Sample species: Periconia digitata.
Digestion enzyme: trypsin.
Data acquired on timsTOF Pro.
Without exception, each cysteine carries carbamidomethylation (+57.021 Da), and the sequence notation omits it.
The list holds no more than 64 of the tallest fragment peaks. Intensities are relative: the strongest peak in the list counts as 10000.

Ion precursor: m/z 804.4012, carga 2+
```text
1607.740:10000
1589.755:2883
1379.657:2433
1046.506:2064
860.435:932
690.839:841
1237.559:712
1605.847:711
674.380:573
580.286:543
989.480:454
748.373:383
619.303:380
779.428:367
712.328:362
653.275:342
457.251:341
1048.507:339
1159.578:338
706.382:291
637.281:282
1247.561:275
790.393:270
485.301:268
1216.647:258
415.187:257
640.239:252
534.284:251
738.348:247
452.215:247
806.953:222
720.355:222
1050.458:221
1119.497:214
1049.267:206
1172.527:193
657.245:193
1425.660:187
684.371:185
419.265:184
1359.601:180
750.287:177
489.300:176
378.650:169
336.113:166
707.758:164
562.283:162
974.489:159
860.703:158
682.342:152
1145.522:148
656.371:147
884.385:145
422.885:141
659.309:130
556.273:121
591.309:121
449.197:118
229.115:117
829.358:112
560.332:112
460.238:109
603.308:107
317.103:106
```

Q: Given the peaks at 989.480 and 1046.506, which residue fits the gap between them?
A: They sit 57.026 apart, and that matches glycine (G) (residue mass 57.021).

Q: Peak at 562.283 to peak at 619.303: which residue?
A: The separation is 57.020, consistent with glycine (G) at residue mass 57.021.

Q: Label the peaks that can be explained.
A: [(489.300, "y(5)"), (560.332, "y(6)"), (674.380, "y(7)"), (860.435, "y(9)"), (989.480, "y(10)"), (1046.506, "y(11)"), (1159.578, "y(12)"), (580.286, "y(12)^2+"), (1379.657, "y(14)"), (229.115, "b(2)"), (449.197, "b(4)"), (562.283, "b(5)"), (619.303, "b(6)"), (1119.497, "b(11)"), (656.371, "y(7)-H2O"), (1172.527, "b(12)-H2O"), (534.284, "a(5)"), (591.309, "a(6)"), (336.113, "int. DYG")]

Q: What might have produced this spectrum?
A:
1. LDYGLGEDANAATVAK (prob. 0.99)

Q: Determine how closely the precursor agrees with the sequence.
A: We calculate m/z 804.3992, so the error is +2.5 ppm.